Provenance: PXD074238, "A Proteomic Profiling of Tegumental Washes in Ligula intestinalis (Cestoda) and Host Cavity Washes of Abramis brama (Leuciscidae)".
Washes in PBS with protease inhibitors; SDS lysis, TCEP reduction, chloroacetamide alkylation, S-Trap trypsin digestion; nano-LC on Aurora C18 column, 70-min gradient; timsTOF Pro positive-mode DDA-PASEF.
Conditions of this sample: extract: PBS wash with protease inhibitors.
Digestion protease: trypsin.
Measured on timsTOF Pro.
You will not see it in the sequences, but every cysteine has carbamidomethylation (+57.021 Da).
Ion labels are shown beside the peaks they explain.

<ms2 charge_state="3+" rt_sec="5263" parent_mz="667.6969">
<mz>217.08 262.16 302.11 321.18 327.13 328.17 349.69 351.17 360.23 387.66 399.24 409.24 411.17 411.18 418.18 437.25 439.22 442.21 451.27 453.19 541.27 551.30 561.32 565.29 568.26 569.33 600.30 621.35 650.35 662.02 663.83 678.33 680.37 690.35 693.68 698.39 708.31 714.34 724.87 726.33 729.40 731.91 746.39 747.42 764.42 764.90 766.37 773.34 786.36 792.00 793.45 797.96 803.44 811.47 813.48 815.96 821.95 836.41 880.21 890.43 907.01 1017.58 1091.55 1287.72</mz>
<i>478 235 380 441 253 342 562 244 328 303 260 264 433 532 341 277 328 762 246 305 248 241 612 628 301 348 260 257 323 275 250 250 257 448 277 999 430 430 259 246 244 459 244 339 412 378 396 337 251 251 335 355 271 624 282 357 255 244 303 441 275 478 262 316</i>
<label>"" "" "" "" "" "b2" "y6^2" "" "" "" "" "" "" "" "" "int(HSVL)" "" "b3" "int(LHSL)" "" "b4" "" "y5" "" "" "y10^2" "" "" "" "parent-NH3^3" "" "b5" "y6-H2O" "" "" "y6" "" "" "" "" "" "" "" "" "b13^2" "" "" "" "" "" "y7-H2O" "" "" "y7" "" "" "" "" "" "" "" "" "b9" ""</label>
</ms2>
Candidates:
* [+27.9949]-IWNVHSVLNVLHSLVDK | 90%
Mods: formylation on the N-terminus
Theoretical neutral mass: 2000.0843 Da
Precursor mass error: -7.7 ppm
Explained intensity: 30%
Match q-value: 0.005
Neutral mass: 2000.069 Da